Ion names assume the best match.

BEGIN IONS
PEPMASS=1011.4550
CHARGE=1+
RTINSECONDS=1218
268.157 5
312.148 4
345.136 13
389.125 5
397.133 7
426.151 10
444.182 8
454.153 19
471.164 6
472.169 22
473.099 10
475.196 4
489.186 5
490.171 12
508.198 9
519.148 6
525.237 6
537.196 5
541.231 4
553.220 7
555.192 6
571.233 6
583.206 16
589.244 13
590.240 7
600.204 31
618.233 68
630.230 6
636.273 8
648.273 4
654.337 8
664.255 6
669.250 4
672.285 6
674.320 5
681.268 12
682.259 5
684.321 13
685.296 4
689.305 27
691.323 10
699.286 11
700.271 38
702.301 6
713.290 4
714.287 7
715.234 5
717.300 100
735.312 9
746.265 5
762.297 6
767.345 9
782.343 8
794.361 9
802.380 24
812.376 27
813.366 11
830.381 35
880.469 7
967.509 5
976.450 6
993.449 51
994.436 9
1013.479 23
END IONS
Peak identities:
y7+: 782.343
b3+: 345.136
b5+: 489.186
b6+: 618.233
b7+: 717.300
b8+: 830.381
b5-H2O+: 471.164
b5-NH3+: 472.169
b6-H2O+: 600.204
b7-H2O+: 699.286
b7-NH3+: 700.271
b8-H2O+: 812.376
b8-NH3+: 813.366
a6+: 590.240
a7+: 689.305
a8+: 802.380
parent-H2O+: 993.449
parent-NH3+: 994.436
int(DSGE): 389.125
First choice: QTDSGEVLY
Probability: 0.99
Other contenders: none found
Modifications: none
Chemical formula: C43H66N10O18
Theoretical neutral mass: 1010.4557 Da
Precursor error: -7.8 ppm
Share of listed intensity explained: 58%
Cleavages seen: 6 of 8
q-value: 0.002
Protein's organism: Homo sapiens
Observed mass: 1010.448 Da

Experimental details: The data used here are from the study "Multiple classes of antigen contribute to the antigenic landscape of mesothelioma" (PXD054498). The biological source of the sample is Homo sapiens. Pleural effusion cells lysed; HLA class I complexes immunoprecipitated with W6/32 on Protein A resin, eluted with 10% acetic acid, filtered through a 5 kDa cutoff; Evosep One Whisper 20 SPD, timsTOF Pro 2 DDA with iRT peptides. Sample conditions: material: pleural effusion cells; clinical group: epithelioid malignant pleural mesothelioma; extract: HLA class I peptides (W6/32 immunoprecipitation). No protease was used to prepare these peptides. Instrument: Bruker Daltonics timsTOF series.